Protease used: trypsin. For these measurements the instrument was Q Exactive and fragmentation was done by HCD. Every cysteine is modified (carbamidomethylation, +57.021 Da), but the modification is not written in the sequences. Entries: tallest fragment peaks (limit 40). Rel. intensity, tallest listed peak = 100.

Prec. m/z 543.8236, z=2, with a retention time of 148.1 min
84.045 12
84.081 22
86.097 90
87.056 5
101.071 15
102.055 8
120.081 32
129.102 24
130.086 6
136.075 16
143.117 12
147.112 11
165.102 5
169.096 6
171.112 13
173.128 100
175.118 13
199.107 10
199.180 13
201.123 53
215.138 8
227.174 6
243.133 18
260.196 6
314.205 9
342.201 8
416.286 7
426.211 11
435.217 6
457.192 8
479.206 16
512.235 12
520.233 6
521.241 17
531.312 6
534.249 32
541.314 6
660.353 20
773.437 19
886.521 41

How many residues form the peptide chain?
A total of 10 residues.

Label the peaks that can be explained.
[(147.112, "y_1 +K"), (260.196, "y_2 +L"), (416.286, "y_4 +GV"), (531.312, "y_5 +N(+0.98)"), (660.353, "y_6 +E"), (773.437, "y_7 +I"), (886.521, "y_8 +L"), (201.123, "b_2 +TV"), (314.205, "b_3 +L"), (129.102, "y_1-H2O"), (130.086, "y_1-NH3"), (173.128, "a_2"), (199.180, "int. LI-CO"), (215.138, "int. IE-CO"), (227.174, "int. LI"), (243.133, "int. IE"), (84.045, "imm(E-H2O)"), (84.081, "imm(K-NH3)"), (86.097, "imm(L/I)"), (102.055, "imm(E)")]

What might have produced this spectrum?
  TVLIEN(+0.98)GVLK, 99%

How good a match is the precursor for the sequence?
-0.5 ppm, based on a calculated m/z of 543.8239.

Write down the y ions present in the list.
y1, y2, y4, y5, y6, y7 and y8.